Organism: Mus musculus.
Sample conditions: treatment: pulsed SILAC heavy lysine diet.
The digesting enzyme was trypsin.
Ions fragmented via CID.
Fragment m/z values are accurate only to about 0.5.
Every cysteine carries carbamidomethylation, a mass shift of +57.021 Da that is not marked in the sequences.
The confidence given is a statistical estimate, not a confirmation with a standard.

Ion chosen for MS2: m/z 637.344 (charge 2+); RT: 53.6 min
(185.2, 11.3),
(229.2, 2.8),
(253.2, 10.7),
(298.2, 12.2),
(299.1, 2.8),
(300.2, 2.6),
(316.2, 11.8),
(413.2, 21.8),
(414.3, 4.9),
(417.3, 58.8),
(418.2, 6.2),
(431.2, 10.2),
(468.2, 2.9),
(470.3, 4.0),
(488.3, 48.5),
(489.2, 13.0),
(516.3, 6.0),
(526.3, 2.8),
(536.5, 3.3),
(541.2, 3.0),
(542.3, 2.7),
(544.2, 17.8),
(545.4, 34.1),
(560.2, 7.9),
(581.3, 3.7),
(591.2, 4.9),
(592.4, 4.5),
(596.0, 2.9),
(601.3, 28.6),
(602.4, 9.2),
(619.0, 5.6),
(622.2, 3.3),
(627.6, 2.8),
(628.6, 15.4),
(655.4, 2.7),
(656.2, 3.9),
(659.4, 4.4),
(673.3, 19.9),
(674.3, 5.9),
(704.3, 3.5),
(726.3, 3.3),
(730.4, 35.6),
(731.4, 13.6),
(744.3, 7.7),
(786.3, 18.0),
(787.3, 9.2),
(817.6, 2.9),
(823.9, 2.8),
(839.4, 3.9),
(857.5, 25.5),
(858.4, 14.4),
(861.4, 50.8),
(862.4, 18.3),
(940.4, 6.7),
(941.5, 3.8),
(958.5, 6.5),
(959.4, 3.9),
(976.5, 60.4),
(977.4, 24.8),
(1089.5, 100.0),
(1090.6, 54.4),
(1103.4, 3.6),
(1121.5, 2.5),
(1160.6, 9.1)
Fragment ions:
| m/z | ion |
|---|---|
| 316.2 | y2 |
| 417.3 | y3 |
| 488.3 | y4 |
| 601.3 | y5 |
| 730.4 | y6 |
| 861.4 | y7 |
| 431.2 | y7²⁺ |
| 976.5 | y8 |
| 1089.5 | y9 |
| 545.4 | y9²⁺ |
| 1160.6 | y10 |
| 185.2 | b2 |
| 298.2 | b3 |
| 413.2 | b4 |
| 544.2 | b5 |
| 673.3 | b6 |
| 786.3 | b7 |
| 857.5 | b8 |
| 1121.5 | b10 |
| 470.3 | y4-H2O |
| 526.3 | b5-H2O |
| 655.4 | b6-H2O |
| 839.4 | b8-H2O |
| 940.4 | b9-H2O |
| 1103.4 | b10-H2O |
| 516.3 | a5 |
| 628.6 | p-H2O²⁺ |
| 414.3 | b4 isotope |
| 418.2 | y3 isotope |
| 489.2 | y4 isotope |
| 602.4 | y5 isotope |
| 674.3 | b6 isotope |
| 731.4 | y6 isotope |
| 787.3 | b7 isotope |
| 858.4 | b8 isotope |
| 862.4 | y7 isotope |
| 941.5 | b9-H2O isotope |
| 977.4 | y8 isotope |
| 1090.6 | y9 isotope |
Possible identities:
1) LALDMEIATYK(+6.02)	firm, 99%
PTMs: a heavy SILAC label on K11; Chemical formula: C51[13C]6H94N12O18S; Monoisotopic mass: 1272.6731 Da; Matched intensity: 88%; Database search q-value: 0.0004; Source protein: Keratin, type II cytoskeletal 1 (Krt1, P04104); Order not fixed by the main ion series: none